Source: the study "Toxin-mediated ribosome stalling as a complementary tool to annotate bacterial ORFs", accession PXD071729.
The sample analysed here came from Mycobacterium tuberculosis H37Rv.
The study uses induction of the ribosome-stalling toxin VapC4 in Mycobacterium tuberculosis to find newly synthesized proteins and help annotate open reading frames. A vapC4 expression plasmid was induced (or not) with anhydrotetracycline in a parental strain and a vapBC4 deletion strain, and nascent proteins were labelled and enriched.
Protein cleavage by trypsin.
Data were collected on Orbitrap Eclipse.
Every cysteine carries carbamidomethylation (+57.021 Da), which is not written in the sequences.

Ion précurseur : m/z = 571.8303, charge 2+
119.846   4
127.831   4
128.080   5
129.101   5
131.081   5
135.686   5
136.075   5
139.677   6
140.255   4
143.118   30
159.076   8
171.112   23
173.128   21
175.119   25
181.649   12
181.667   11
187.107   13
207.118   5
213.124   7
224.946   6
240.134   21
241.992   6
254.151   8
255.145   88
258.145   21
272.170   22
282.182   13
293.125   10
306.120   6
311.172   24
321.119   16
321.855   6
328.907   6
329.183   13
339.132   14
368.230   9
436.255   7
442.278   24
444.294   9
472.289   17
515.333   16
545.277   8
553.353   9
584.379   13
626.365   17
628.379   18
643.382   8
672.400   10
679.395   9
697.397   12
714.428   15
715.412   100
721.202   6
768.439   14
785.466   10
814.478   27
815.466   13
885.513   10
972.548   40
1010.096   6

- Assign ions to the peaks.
  175.119 (y1); 442.278 (y4); 628.379 (y6); 715.412 (y7); 814.478 (y8); 885.513 (y9); 972.548 (y10); 171.112 (b2); 258.145 (b3); 329.183 (b4); 697.397 (y7-H2O); 240.134 (b3-H2O); 311.172 (b4-H2O); 143.118 (a2); 131.081 (int. SA-CO); 159.076 (int. SA); 187.107 (int. VS)

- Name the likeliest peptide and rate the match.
  AVSAVSSVPAVR - high

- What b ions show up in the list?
  b2, b3 and b4.

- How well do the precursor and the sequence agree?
  +0.5 ppm, based on a calculated m/z of 571.8300.